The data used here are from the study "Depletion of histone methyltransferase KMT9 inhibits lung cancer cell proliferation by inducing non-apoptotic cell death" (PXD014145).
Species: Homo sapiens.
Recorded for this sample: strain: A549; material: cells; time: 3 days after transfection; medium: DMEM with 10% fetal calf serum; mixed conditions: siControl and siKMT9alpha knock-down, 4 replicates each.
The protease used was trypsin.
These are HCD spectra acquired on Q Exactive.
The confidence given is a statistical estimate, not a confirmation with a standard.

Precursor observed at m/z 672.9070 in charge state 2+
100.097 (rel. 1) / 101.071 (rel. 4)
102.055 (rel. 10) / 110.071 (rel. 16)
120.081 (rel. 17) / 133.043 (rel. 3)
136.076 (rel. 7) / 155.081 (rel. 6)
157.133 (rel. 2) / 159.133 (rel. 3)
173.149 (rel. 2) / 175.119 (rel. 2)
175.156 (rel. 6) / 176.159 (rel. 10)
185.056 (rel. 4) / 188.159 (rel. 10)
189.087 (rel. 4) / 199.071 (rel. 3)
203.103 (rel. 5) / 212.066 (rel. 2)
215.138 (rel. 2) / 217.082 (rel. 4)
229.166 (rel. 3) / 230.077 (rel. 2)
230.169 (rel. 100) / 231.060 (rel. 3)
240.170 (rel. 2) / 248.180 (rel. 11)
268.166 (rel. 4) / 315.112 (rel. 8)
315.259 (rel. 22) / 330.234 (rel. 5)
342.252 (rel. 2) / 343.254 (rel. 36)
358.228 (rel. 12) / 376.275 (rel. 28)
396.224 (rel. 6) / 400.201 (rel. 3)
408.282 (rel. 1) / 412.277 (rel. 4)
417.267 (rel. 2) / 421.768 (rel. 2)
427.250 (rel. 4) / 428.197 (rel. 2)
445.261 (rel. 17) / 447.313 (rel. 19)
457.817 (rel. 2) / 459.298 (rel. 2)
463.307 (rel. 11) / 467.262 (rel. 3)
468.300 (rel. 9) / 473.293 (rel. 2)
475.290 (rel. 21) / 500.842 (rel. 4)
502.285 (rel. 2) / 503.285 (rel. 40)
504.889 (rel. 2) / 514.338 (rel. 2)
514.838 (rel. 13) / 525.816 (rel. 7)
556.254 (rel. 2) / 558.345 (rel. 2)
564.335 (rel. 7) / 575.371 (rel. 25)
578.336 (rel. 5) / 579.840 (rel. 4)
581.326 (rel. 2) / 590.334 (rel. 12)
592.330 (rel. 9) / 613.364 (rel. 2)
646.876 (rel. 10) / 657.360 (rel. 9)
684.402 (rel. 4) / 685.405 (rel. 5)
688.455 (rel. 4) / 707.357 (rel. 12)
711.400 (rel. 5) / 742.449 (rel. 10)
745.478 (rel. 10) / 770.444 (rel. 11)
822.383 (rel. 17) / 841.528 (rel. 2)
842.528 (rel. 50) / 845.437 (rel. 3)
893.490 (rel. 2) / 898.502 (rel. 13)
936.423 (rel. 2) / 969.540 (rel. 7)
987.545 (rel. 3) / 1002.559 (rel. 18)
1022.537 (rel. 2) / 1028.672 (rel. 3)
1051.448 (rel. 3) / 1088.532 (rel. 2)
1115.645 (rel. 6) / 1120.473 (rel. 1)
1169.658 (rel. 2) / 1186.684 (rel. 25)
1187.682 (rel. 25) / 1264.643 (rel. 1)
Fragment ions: 101.071 = immonium Q, 133.043 = immonium C(cam), 230.169 = intact tag, 268.166 = internal-PGI, 315.112 = internal-C[Carbamidomethyl]PG, 315.259 = a1, 343.254 = b1, 376.275 = y1, 396.224 = internal-PGIQ, 421.768 = y6++, 428.197 = internal-C[Carbamidomethyl]PGI, 447.313 = y2, 467.262 = internal-PGIQA, 475.290 = a2, 503.285 = b2, 558.345 = y3-NH3, 575.371 = y3, 657.360 = b4, 688.455 = y4, 742.449 = a5, 745.478 = y5, 770.444 = b5, 842.528 = y6, 898.502 = b6, 969.540 = b7, 1002.559 = y7
Possible sequences:
1. [TMT6plex]-LC[Carbamidomethyl]PGIQAK[TMT6plex] - 99%
Mods: a TMT 6/10/11-plex tag on the N-terminus, carbamidomethylation on C2 and a TMT 6/10/11-plex tag on K8; Molecular formula: C54[13C]8H107N13[15N]2O15S; Cleavages seen: 7 of 7; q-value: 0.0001; From protein: Lysophosphatidylserine lipase ABHD12 (ABHD12, Q8N2K0); Taxon: Homo sapiens; Order not shown by the fragments: none